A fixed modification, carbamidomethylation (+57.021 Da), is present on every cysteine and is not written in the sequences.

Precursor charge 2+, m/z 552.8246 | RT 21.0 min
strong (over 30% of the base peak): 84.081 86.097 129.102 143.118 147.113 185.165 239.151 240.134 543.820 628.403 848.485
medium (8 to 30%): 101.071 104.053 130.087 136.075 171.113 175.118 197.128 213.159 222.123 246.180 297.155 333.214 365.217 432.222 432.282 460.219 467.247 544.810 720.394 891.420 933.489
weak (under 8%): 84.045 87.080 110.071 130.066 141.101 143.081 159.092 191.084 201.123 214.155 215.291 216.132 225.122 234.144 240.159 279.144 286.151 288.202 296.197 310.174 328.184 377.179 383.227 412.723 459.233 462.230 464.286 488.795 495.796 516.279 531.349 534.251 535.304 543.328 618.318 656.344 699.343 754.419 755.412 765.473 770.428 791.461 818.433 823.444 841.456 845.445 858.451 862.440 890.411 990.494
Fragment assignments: y1 at 147.11; y2 at 246.18; y3 at 333.21; y4 at 432.28; y5 at 531.35; y6 at 628.40; y7 at 791.46; y8 at 848.49; y9++ at 488.80; y1-H2O at 129.10; y1-NH3 at 130.09; b2-H2O at 239.15; b2-NH3 at 240.13; b3-NH3 at 297.16; b4-H2O at 459.23; b4-NH3 at 460.22; b6-NH3 at 656.34; b6-H2O++ at 328.18; b7-H2O at 754.42; b7-NH3 at 755.41; b8-H2O at 841.46; a1 at 101.07; precursor-H2O++ at 543.82; internal PV at 197.13; internal PVV at 296.20; internal PVVS at 383.23; imm Q-NH3 at 84.05; imm K-NH3 at 84.08; imm Y at 136.08
Matches: {"QKGYPVVSVK": "very strong"}
Modifications: none
Elemental formula: C51H85N13O14
Calculated mass: 1103.6339 Da
Matched intensity: 63%
Bonds covered: 9 of 9
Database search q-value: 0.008
Observed mass: 1103.635 Da
Residues the ladder does not order: none

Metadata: Proteolysis: trypsin. Instrument of acquisition: Q Exactive HF.